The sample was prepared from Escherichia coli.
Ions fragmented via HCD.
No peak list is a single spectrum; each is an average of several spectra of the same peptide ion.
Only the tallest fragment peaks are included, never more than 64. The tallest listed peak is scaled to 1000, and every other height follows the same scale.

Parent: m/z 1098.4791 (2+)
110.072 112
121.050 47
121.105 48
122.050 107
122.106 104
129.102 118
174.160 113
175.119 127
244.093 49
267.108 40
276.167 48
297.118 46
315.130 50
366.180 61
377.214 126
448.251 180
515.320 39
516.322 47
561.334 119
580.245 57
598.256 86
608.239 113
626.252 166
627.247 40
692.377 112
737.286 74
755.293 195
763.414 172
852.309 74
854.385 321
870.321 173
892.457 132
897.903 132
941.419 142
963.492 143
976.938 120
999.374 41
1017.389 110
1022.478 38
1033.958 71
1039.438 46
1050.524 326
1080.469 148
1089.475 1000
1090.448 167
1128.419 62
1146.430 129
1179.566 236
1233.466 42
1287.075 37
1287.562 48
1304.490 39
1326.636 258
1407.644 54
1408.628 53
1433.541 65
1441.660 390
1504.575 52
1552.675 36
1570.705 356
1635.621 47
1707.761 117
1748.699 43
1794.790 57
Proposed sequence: ENASSHEDFESAEAMLATTR - 99%
Mods: none; Elemental formula: C89H138N26O37S; Theoretical neutral mass: 2194.9437 Da; Bonds covered: 19 of 19; Order not fixed by the main ion series: none
Peak identities:
y1	175.12
y2	276.17
y3	377.21
y4	448.25
y5	561.33
y6	692.38
y7	763.41
y8	892.46
y9	963.49
y10	1050.52
y11	1179.57
y12	1326.64
y13	1441.66
y14	1570.71
y15	1707.76
y15^2	854.39
y16	1794.79
y16^2	897.90
y17^2	941.42
y18^2	976.94
y19^2	1033.96
b2	244.09
b3	315.13
b6	626.25
b7	755.29
b8	870.32
b9	1017.39
b10	1146.43
b11	1233.47
b12	1304.49
b13	1433.54
b14	1504.58
b15	1635.62
b16	1748.70
b3-H2O	297.12
b6-H2O	608.24
b7-H2O	737.29
b8-H2O	852.31
b9-H2O	999.37
b10-H2O	1128.42
a6	598.26
prec-H2O^2	1089.48
int(HE)	267.11
H immonium	110.07
b6 isotope	627.25